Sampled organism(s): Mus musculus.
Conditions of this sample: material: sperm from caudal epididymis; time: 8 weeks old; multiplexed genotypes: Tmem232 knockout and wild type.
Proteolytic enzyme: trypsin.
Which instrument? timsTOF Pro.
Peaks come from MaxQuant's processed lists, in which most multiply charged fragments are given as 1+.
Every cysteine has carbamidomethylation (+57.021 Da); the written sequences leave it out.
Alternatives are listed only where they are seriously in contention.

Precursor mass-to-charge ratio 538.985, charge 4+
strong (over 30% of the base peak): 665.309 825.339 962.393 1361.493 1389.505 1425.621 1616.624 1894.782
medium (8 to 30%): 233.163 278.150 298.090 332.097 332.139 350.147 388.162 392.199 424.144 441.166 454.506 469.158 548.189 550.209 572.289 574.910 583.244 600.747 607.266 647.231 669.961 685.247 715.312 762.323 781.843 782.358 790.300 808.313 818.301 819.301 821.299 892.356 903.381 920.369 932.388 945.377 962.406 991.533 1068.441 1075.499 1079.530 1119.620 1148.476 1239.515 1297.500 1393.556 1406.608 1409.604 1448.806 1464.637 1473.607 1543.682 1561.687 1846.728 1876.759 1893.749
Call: FIGNCHPDHLHCCINMK
P(correct): 90%
Modified residues: only the fixed ones | Chemical formula: C90H137N29O25S4 | Explained intensity: 19% | From protein: Beta-defensin 11 (Defb11, Q8R2I7) | Position in protein: 55-71 | Order not shown by the fragments: F1-C5, H6-H9, C13-I14, M16-K17
Assignments: a2 = 233.163, y2 = 278.150, y3 = 392.199, y5 = 665.309, y6-NH3 = 808.313, y6 = 825.339, y7-NH3 = 945.377, y7 = 962.406, y8 = 1075.499, y11-H2O = 1406.608, y12-H2O = 1543.682, y12 = 1561.687